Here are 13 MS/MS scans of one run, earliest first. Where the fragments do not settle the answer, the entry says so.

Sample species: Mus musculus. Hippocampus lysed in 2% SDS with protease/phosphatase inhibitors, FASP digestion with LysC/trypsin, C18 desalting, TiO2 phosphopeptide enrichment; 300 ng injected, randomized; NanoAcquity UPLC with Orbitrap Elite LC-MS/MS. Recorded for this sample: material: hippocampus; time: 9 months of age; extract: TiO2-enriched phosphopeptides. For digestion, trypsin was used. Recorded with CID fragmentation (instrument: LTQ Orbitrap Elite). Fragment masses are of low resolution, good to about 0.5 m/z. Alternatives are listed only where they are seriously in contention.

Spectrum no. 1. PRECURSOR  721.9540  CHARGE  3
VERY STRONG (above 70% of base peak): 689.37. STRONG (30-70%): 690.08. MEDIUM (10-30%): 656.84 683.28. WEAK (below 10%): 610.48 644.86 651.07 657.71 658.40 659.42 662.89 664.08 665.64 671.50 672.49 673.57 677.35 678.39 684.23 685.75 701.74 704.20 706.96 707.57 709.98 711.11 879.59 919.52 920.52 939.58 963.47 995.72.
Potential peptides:
1) THSREQS[+79.9663]S[+79.9663]QESGEETRR, 10%
2) THS[+79.9663]REQSS[+79.9663]QESGEETRR, 10%
3) THS[+79.9663]REQS[+79.9663]SQESGEETRR, 10%
4) T[+79.9663]HSREQSS[+79.9663]QESGEETRR, 5%
Fragment assignments for the leading candidate:
689.37 precursor-H3PO4 3+
656.84 b10-H2O 2+

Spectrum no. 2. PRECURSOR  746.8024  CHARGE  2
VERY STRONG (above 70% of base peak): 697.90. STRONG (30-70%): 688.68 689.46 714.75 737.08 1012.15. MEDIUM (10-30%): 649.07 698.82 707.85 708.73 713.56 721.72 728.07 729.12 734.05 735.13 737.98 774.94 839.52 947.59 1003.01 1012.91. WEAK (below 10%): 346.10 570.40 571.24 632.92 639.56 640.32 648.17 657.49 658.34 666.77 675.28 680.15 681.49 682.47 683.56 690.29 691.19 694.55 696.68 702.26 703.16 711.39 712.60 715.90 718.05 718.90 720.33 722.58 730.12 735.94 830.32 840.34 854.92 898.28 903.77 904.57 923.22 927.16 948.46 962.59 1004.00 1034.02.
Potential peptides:
1) GEAAKLS[+79.9663]PSS[+79.9663]EEK, 50%
2) GEAAKLS[+79.9663]PS[+79.9663]SEEK, 40%
Fragment assignments for the leading candidate:
697.90 precursor-H3PO4 2+
923.22 y7
720.33 b7-NH3
570.40 b6

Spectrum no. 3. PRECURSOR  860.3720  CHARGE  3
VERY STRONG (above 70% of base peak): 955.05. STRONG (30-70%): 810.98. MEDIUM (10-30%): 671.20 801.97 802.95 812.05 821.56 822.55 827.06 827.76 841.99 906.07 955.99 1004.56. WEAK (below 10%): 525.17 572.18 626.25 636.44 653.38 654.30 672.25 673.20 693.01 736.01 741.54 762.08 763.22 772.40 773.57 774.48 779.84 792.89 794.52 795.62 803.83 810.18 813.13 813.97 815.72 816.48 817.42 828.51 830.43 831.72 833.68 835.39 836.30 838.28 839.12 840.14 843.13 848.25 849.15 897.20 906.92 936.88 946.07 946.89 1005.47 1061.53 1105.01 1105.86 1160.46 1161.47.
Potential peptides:
1) LEQSNVPEGPGSGTGDESS[+79.9663]GPRGER, 40%
2) LEQSNVPEGPGSGTGDES[+79.9663]SGPRGER, 25%
3) LEQSNVPEGPGS[+79.9663]GTGDESSGPRGER, 10%
4) LEQSNVPEGPGSGT[+79.9663]GDESSGPRGER, 10%
Fragment assignments for the leading candidate:
955.05 y19 2+ or b19 2+
671.20 b6 or y6
906.07 b19-H3PO4 2+ or y19-H3PO4 2+
1004.56 y20 2+
841.99 y17 2+
1105.01 y22 2+
779.84 y23 3+
946.07 b19-H2O 2+ or y19-H2O 2+
838.28 y7
792.89 y17-H3PO4 2+

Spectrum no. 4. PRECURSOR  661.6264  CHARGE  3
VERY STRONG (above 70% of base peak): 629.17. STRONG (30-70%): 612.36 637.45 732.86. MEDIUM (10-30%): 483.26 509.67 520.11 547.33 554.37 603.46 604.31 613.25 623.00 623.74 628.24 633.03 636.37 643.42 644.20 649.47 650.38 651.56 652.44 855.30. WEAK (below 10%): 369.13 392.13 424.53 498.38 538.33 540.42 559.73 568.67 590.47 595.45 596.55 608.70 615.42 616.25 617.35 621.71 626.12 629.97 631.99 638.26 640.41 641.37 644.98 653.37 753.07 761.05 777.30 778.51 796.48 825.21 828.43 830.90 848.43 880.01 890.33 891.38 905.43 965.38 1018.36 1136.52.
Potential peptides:
1) KSHSS[+79.9663]PSLNPDAS[+79.9663]PVTAK, 35%
2) KS[+79.9663]HSSPSLNPDAS[+79.9663]PVTAK, 20%
3) KSHS[+79.9663]SPSLNPDAS[+79.9663]PVTAK, 15%
4) KSHSSPS[+79.9663]LNPDAS[+79.9663]PVTAK, 5%
Fragment assignments for the leading candidate:
629.17 precursor-H3PO4 3+
483.26 y9 2+
509.67 b9 2+ or b10-H3PO4 2+
965.38 y9
540.42 y10 2+
498.38 y5-NH3
1018.36 b9

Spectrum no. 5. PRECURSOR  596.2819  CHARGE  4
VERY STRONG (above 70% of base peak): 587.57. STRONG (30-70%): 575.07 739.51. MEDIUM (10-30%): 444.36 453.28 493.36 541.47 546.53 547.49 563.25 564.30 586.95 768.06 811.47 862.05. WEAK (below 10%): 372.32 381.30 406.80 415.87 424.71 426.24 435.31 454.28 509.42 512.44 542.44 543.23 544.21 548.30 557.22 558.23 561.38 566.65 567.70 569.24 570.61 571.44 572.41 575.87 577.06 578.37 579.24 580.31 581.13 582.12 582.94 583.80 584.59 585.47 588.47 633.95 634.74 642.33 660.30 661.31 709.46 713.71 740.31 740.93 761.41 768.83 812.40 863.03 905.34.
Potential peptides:
1) DKTESVTSGPLSPEGS[+79.9663]PSKSPSK, 40%
2) DKTESVTSGPLSPEGSPSKS[+79.9663]PSK, 25%
3) DKTESVTSGPLS[+79.9663]PEGSPSKSPSK, 10%
4) DKTESVTSGPLSPEGSPS[+79.9663]KSPSK, 5%
Fragment assignments for the leading candidate:
739.51 y14 2+
575.07 y17 3+
811.47 y16 2+
768.06 y15 2+
493.36 y14 3+ or y10-H3PO4 2+
541.47 y16 3+
453.28 b9 2+
862.05 y17 2+
546.53 y5
660.30 b6
381.30 b7 2+
761.41 b7
905.34 b9
661.31 b6 iso1
585.47 y12-H3PO4 2+

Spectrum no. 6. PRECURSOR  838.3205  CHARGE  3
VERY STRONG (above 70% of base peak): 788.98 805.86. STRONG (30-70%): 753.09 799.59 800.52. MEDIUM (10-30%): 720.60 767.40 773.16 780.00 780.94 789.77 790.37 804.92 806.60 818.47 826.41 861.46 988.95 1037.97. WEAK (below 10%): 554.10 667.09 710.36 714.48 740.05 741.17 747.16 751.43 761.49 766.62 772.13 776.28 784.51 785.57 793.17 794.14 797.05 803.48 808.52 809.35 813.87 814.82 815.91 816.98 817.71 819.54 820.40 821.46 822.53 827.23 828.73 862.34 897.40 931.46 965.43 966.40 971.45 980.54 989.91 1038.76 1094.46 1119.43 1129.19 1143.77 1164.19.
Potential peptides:
1) AS[+79.9663]SIDSASNTELQTHDMSS[+79.9663]DEK, 25%
2) AS[+79.9663]SIDSASNTELQTHDMS[+79.9663]SDEK, 25%
3) ASS[+79.9663]IDSASNTELQTHDMSS[+79.9663]DEK, 15%
4) ASS[+79.9663]IDSASNTELQTHDMS[+79.9663]SDEK, 15%
Fragment assignments for the leading candidate:
805.86 precursor-H3PO4 3+
1037.97 y18 2+
988.95 y18-H3PO4 2+
980.54 y17 2+
820.40 b16-H3PO4 2+
776.28 y6
1094.46 y19 2+
1119.43 b20 2+
554.10 b5

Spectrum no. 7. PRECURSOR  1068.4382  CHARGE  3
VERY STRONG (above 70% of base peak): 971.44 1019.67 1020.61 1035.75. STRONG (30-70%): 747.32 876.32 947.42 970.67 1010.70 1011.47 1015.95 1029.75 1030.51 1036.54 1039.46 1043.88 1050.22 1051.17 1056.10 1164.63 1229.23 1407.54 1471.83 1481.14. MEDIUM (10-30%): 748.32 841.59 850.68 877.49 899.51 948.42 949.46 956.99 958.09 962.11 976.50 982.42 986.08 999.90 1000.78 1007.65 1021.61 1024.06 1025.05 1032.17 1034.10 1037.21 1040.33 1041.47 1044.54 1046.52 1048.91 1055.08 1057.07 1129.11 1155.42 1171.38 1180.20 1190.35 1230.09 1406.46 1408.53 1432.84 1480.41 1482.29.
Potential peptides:
1) VQILERNES[+79.9663]EEC[+57.0215]TEDTDQAEGTESEPK, 75%
2) VQILERNESEEC[+57.0215]T[+79.9663]EDTDQAEGTESEPK, 10%
Fragment assignments for the leading candidate:
1035.75 precursor-H3PO4 3+
747.32 y7
1164.63 b19 2+
1407.54 b11
1229.23 b20 2+
1015.95 b17-H3PO4 2+
947.42 y9
876.32 y8
899.51 b14 2+
1408.53 b11 iso1
956.99 b15 2+
748.32 y7 iso1
948.42 y9 iso1
1190.35 y11
1406.46 y13
1007.65 b16 2+
982.42 b8
1180.20 b20-H3PO4 2+
850.68 b14-H3PO4 2+
1129.11 b18 2+

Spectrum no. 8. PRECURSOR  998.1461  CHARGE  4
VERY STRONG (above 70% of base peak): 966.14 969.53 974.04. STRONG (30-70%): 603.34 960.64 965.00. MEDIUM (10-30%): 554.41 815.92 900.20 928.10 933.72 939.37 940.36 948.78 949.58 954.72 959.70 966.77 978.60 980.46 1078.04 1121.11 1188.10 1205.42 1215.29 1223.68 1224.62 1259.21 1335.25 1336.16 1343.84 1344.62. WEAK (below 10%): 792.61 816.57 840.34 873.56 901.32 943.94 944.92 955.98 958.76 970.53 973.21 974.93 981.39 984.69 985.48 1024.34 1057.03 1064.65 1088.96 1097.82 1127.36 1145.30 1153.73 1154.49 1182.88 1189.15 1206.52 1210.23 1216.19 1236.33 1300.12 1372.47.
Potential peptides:
1) EAQGQEGEEAEEGEEKEEEEGAAATS[+79.9663]PPAEEAAS[+79.9663]PEK, 85%
2) EAQGQEGEEAEEGEEKEEEEGAAAT[+79.9663]SPPAEEAAS[+79.9663]PEK, 5%
Error: +3.3 ppm
Matched intensity: 21%
Order taken from the database: E1-G13, E14-A22, A24-T25, P27-K37
Fragment assignments for the leading candidate:
974.04 precursor-H3PO4 4+
603.34 y11 2+
1223.68 b23 2+
1344.62 b13
1188.10 b22 2+
1205.42 y11
1259.21 y23 2+ or b24 2+
1372.47 y12
1206.52 y11 iso1
1057.03 y20-H2O 2+
1210.23 y23-H3PO4 2+

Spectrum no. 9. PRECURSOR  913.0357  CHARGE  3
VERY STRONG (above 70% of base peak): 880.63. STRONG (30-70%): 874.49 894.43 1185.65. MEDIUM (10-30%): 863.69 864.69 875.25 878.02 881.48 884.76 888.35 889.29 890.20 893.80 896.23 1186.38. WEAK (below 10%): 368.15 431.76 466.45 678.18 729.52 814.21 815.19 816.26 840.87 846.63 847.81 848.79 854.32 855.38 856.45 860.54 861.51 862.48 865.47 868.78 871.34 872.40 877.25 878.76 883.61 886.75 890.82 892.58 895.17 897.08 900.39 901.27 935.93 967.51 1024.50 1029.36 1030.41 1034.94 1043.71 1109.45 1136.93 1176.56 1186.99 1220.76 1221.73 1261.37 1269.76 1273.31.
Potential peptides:
1) AQPAPPELNS[+79.9663]ESEDYS[+79.9663]PSSSETVR, 60%
2) AQPAPPELNSES[+79.9663]EDYS[+79.9663]PSSSETVR, 25%
Fragment assignments for the leading candidate:
880.63 precursor-H3PO4 3+
1185.65 y20 2+
889.29 b16-H3PO4 2+
1029.36 y9
900.39 b9-H2O
862.48 y8
1269.76 y22 2+
368.15 b4
861.51 y15-H3PO4 2+
967.51 y16 2+
466.45 y9-H3PO4 2+

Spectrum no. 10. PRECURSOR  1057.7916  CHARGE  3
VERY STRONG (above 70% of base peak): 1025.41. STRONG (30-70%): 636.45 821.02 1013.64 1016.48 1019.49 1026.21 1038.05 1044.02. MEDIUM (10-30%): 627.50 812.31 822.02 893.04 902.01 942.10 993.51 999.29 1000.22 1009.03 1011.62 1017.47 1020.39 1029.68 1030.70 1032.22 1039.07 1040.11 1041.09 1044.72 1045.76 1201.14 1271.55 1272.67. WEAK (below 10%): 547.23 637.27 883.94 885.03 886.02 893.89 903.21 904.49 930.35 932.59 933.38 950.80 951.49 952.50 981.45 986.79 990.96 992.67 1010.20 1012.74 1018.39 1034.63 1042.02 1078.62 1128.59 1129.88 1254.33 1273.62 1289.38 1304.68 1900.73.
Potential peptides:
1) EESLAREDS[+79.9663]PLGS[+79.9663]PGSQPGTPDEQPVFGK, 75%
2) EES[+79.9663]LAREDSPLGS[+79.9663]PGSQPGTPDEQPVFGK, 10%
Fragment assignments for the leading candidate:
1025.41 precursor-H3PO4 3+
821.02 y16 2+
1016.48 y9
636.45 y12 2+
1038.05 y20 2+
1271.55 y12
1017.47 y9 iso1
1272.67 y12 iso1
902.01 b17-H3PO4 2+
1029.68 b20-H3PO4 2+ or y20-NH3 2+
942.10 b17-H2O 2+
999.29 b18 2+ or b9-H3PO4
547.23 y5
883.94 y18-H3PO4 2+
930.35 b8
904.49 y17 2+
1900.73 b17
1129.88 y22-H3PO4 2+

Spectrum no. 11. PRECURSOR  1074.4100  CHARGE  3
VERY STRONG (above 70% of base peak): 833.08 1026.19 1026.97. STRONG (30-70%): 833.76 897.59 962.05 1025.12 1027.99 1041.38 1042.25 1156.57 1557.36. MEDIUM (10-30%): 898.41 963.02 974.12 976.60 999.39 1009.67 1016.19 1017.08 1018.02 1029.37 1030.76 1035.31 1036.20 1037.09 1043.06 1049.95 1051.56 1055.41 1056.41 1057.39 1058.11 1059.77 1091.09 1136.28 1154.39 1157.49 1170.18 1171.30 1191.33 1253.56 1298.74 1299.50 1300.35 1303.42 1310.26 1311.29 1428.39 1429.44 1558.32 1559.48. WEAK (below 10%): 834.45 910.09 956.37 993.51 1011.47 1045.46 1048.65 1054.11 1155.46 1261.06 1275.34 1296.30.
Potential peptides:
1) TS[+79.9663]ESS[+79.9663]EEFLEEEPEQGVIDFEDESGDK, 25%
2) TSES[+79.9663]S[+79.9663]EEFLEEEPEQGVIDFEDESGDK, 25%
3) TS[+79.9663]ES[+79.9663]SEEFLEEEPEQGVIDFEDESGDK, 25%
Fragment assignments for the leading candidate:
1026.19 y18 2+
833.08 y15 2+
1041.38 y9
962.05 y17 2+
1156.57 y20 2+
897.59 y16 2+
1557.36 b12
1170.18 b9
1154.39 y10
1171.30 b9 iso1
1558.32 b12 iso1
1091.09 b18 2+
1428.39 b11
1429.44 b11 iso1
1253.56 y11
956.37 b15 2+
1155.46 y10 iso1
910.09 b7

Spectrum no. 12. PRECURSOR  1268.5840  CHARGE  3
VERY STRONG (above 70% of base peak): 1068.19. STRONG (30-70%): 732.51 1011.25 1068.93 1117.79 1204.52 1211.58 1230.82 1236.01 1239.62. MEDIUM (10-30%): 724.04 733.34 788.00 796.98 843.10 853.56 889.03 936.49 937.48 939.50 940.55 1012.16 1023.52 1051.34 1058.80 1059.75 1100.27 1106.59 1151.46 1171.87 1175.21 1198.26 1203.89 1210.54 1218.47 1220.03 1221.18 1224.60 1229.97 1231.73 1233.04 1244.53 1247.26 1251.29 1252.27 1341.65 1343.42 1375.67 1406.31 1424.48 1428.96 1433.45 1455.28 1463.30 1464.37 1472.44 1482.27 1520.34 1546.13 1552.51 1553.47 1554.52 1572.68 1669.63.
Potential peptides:
1) ELEQM[+15.9949]DVSS[+79.9663]EVNIVNPFALEPTTLDNEDSDTKK, 50%
2) ELEQM[+15.9949]DVS[+79.9663]SEVNIVNPFALEPTTLDNEDSDTKK, 40%
Fragment assignments for the leading candidate:
1068.19 y19 2+
1011.25 y18 2+
732.51 y13 2+
1230.82 y22 2+
1236.01 precursor-H3PO4 3+
1117.79 y20 2+
853.56 y15 2+
889.03 y16 2+
1244.53 b10
796.98 y14 2+
1428.96 y25 2+
1669.63 b14
1343.42 b11
1106.59 b19 2+
1051.34 y9
1472.44 y26 2+
936.49 y8

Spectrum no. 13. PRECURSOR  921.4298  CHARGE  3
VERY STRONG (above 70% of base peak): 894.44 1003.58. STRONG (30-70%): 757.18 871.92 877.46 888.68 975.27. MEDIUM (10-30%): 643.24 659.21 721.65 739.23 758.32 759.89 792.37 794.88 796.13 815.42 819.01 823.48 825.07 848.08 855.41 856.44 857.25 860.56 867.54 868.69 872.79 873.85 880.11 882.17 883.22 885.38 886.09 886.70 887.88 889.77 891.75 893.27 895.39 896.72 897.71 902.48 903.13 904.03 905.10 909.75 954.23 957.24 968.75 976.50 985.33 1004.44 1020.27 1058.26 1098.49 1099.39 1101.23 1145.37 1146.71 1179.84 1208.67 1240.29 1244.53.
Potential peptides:
1) SSGTAS[+79.9663]SVAFT[+79.9663]PLQGLEIVNPQAAEK, 30%
2) S[+79.9663]SGTASSVAFT[+79.9663]PLQGLEIVNPQAAEK, 25%
3) SS[+79.9663]GTASSVAFT[+79.9663]PLQGLEIVNPQAAEK, 15%
4) SSGTASS[+79.9663]VAFT[+79.9663]PLQGLEIVNPQAAEK, 10%
Fragment assignments for the leading candidate:
894.44 y16 2+
1003.58 y18 2+ or b19 2+
888.68 precursor-H3PO4 3+
757.18 b8
975.27 b10
643.24 y6
758.32 b8 iso1
856.44 y8
1098.49 y10
1099.39 y10 iso1
957.24 b10-H2O
1208.67 b23 2+
659.21 b8-H3PO4